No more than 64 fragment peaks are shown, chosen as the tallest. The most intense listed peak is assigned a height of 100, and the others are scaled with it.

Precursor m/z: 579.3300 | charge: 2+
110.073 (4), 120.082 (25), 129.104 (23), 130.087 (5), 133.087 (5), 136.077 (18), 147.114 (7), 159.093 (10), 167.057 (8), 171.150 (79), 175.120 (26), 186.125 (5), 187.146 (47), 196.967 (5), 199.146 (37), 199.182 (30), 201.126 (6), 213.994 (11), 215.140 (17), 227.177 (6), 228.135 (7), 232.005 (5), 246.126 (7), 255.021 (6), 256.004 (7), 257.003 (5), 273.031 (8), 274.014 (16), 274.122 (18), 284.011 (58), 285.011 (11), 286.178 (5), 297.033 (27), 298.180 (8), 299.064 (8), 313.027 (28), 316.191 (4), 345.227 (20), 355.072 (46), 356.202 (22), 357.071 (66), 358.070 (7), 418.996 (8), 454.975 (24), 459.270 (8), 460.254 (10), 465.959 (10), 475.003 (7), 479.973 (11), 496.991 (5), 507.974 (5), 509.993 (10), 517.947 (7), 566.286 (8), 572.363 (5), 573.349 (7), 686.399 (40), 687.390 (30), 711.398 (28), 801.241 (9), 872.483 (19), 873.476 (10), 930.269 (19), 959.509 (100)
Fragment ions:
y1 +R 175.120
y3 +GI 345.227
y4 +N 459.270
y6 +NI 686.399
y7 +W 872.483
y8 +S 959.509
b2 +VV 199.146
b3 +S 286.178
a2 171.150
immonium W 159.093
Match: VVSWNINGIR
Confidence: very strong
Also possible: n/a
Monoisotopic mass: 1156.6353 Da | Error: +8.8 ppm | Intensity explained: 30% | Organism: Homo sapiens | Precursor neutral mass: 1156.645 Da | Order taken from the database: N5-I6, G8-I9

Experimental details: The biological material was derived from Homo sapiens. The protease used was trypsin. Fragmentation was done with HCD.